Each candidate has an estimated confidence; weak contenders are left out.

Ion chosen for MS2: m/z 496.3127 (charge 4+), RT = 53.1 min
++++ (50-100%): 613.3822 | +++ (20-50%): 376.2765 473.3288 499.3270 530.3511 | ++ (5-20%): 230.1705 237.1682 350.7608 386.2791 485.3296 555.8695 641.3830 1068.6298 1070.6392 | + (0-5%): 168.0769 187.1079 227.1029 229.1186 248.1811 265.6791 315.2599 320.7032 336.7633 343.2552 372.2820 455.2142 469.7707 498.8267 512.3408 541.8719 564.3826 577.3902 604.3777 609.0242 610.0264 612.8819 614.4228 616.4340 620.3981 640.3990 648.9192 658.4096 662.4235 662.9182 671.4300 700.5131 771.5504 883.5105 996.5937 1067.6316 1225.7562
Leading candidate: (tmt)-IK(tmt)APELDVQGPK(tmt)
Reliability: 99%
Explained intensity: 83%
Explained peaks:
376.2765 → y1+
473.3288 → y2+
237.1682 → y2++
530.3511 → y3+
265.6791 → y3++
658.4096 → y4+
343.2552 → b1+
700.5131 → b2+
350.7608 → b2++
771.5504 → b3+
386.2791 → b3++
499.3270 → b5++
555.8695 → b6++
1225.7562 → b7+
613.3822 → b7++
662.9182 → b8++
512.3408 → y3-H2O+
640.3990 → y4-H2O+
641.3830 → y4-NH3+
604.3777 → b7-H2O++
315.2599 → a1+
227.1029 → int(PE)
229.1186 → int(LD)
455.2142 → int(PELD)
230.1705 → cleaved tag

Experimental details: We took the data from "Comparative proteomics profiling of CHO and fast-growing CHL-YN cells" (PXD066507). The sample originates from Cricetulus griseus. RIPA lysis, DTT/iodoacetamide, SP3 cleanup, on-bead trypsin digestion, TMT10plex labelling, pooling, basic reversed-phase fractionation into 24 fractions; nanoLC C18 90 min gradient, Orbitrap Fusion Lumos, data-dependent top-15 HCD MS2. Sample details: tmt channels: CHO-K1-IgG cells, CHL-YN-IgG cells, lung tissue (triplicates); fraction: 12. Digestion enzyme: trypsin. Fragmentation by HCD; spectra measured on Orbitrap Fusion Lumos.